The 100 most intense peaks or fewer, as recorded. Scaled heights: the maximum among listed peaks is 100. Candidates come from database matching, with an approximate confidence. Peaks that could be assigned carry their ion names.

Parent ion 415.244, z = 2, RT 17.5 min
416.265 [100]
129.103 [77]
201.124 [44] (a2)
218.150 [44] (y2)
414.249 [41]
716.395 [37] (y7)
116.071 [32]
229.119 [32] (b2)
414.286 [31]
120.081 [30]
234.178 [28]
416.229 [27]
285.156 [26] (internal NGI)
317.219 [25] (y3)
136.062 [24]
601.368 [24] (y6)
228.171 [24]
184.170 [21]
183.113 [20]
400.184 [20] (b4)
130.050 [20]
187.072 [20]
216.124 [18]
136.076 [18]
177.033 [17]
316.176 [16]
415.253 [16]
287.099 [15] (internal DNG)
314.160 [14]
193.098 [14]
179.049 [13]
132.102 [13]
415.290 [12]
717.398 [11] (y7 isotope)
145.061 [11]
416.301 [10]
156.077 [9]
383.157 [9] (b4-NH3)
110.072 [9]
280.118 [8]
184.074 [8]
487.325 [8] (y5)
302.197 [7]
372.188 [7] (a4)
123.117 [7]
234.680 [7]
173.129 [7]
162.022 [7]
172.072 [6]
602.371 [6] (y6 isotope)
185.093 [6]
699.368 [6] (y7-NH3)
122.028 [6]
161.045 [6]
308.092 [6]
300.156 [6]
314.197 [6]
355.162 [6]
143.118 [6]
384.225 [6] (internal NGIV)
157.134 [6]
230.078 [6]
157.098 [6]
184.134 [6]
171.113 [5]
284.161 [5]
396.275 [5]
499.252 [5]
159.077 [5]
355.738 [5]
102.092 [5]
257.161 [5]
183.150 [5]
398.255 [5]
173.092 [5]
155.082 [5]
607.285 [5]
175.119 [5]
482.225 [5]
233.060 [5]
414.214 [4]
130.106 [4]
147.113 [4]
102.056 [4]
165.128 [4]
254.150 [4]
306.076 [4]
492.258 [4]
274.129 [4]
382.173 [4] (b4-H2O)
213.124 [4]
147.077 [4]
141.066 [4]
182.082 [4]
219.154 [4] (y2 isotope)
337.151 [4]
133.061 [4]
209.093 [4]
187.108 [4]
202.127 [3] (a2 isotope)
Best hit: IDNGIVKA
Match confidence: fairly confident
Modified residues: none
Cleavages seen: 6 of 7
Observed mass: 828.473 Da

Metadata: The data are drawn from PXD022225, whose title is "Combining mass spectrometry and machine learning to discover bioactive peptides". Sample organism: Mus musculus. Conditions of this sample: material: liver; strain: C57BL/KS; genotype: Lepr db/+; health: lean control; time: age 15 weeks. The samples were not digested with a protease. Precursor fragmentation: HCD.